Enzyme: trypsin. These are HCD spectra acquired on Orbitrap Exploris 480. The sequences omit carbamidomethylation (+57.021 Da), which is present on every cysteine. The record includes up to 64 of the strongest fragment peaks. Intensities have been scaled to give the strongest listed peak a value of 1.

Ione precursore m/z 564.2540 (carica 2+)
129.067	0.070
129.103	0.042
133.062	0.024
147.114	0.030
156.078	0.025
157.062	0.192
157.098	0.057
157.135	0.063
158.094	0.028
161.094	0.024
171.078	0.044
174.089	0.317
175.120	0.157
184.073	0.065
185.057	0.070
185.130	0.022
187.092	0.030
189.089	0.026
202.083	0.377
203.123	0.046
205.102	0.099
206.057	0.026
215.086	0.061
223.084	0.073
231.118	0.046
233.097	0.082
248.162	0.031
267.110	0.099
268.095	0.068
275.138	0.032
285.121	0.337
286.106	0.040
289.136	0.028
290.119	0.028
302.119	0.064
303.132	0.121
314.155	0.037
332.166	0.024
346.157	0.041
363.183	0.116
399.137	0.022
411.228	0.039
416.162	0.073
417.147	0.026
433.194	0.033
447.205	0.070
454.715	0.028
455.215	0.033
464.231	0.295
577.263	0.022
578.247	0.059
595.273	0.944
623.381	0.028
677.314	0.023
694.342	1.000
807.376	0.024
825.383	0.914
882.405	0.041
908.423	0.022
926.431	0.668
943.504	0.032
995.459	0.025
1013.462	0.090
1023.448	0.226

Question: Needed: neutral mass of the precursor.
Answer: 1126.493 Da [(m/z − 1.00728) × 2].

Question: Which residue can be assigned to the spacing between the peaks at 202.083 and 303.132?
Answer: The match is threonine (T): gap 101.049, residue mass 101.048.

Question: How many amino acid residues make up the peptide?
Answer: A total of 10 residues.

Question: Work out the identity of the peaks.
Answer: y1 at 175.120, y3 at 363.183, y4 at 464.231, y5 at 595.273, y6 at 694.342, y7 at 825.383, y8 at 926.431, y9 at 1013.462, b2 at 202.083, b3 at 303.132, y1-NH3 at 158.094, y2-NH3 at 289.136, y3-NH3 at 346.157, y4-NH3 at 447.205, y5-H2O at 577.263, y5-NH3 at 578.247, y6-NH3 at 677.314, y7-H2O at 807.376, y8-H2O at 908.423, y8-H2O++ at 454.715, y9-H2O at 995.459, b2-H2O at 184.073, b2-NH3 at 185.057, b3-H2O at 285.121, b3-NH3 at 286.106, b4-H2O at 416.162, b4-NH3 at 417.147, a2 at 174.089, a3 at 275.138, int(ST-CO) at 161.094, int(ST-H2O) at 171.078, int(ST) at 189.089, int(MV-CO) at 203.123, int(TM-CO) at 205.102, int(TM-H2O) at 215.086, int(MV) at 231.118, int(TM) at 233.097, int(MTG) at 290.119, int(TMV-H2O) at 314.155, int(TMV) at 332.166, y8-H2O++ 13C at 455.215

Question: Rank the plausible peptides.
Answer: NSTMVMTGMR (prob. 0.99)

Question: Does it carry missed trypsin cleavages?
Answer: No missed sites.

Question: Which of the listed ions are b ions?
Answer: b2 and b3.

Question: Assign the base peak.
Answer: You are looking at y6 at m/z 694.342, which corresponds to the last 6 residues (VMTGMR), charge 1+.

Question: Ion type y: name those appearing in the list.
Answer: y1, y3, y4, y5, y6, y7, y8 and y9.